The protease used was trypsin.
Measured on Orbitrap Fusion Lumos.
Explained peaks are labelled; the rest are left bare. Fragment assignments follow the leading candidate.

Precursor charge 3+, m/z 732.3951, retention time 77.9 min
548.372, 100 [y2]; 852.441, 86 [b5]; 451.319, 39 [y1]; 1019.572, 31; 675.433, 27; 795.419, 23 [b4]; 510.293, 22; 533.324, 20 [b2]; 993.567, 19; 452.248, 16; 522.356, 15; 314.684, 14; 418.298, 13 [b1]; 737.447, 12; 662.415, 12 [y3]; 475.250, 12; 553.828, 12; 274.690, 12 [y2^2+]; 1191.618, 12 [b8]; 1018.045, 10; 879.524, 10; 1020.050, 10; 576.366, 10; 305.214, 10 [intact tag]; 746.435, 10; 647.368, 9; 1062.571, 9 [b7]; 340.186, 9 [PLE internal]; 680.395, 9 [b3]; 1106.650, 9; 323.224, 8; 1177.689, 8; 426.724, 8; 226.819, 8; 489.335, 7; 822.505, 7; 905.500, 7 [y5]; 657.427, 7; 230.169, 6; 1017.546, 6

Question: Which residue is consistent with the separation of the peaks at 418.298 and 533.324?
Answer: Observed difference: 115.026. Matching residue: aspartate (D). Residue mass: 115.027.

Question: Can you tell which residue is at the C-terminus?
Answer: K = lysine.

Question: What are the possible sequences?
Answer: (tmtpro)-IDFDGPLEVDQNPK(tmtpro)
Estimated confidence: 90%
Not ruled out: none
Another precursor seems to contribute: (tmtpro)-AISVFGNLAPGQSQAK(tmtpro) [z=3] - b2 489.34, y2 522.36, b3 576.37, b4 675.43, y4 737.45, b5 822.51, b6 879.52, b7 993.57, b8 1106.65, b9 1177.69